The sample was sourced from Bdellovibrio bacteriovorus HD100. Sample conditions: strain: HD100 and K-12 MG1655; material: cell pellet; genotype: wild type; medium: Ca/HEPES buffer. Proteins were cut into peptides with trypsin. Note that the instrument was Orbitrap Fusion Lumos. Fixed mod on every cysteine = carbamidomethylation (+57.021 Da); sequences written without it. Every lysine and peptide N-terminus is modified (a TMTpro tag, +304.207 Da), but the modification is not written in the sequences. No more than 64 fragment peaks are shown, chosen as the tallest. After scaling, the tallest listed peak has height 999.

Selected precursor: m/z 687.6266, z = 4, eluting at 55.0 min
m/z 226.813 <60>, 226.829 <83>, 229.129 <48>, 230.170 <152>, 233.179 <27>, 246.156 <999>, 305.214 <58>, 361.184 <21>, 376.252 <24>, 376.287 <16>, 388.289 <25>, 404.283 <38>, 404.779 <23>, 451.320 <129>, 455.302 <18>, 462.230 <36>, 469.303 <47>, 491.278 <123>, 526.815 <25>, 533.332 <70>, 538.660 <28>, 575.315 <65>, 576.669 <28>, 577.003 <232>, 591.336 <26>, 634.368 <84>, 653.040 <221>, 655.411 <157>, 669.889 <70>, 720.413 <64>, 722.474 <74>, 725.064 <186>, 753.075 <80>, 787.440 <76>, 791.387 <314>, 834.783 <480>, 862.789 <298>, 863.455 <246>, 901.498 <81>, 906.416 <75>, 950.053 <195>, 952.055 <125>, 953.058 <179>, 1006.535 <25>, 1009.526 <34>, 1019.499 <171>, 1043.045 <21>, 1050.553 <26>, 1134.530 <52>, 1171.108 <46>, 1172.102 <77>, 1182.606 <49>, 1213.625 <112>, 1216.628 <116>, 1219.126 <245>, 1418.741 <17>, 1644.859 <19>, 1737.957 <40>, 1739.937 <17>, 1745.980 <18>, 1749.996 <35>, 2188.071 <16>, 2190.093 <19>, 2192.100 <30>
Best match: ADEKEKDIDSEITDAR [0.99]
Mods: only the fixed ones | Chemical formula: C98[13C]21H198N24[15N]6O42 | Backbone bonds with an ion: 12 of 15 | From protein: Uncharacterized protein (Bd3000, Q6MIZ4) | Neutral mass: 2746.477 Da
Peak identities: 246.156 = y2 | 834.783 = b14(3+) | 791.387 = y7 | 577.003 = b7(3+) | 653.040 = b9(3+) | 725.064 = b11(3+) | 1019.499 = y9 | 491.278 = b2 | 753.075 = y14(3+) | 906.416 = y8 | 575.315 = y5 | 305.214 = tag ion | 1134.530 = y10 | 229.129 = y2-NH3 | 462.230 = y4 | 538.660 = b6(3+) | 591.336 = b5(2+) | 526.815 = b4(2+) | 376.252 = b1 | 361.184 = y3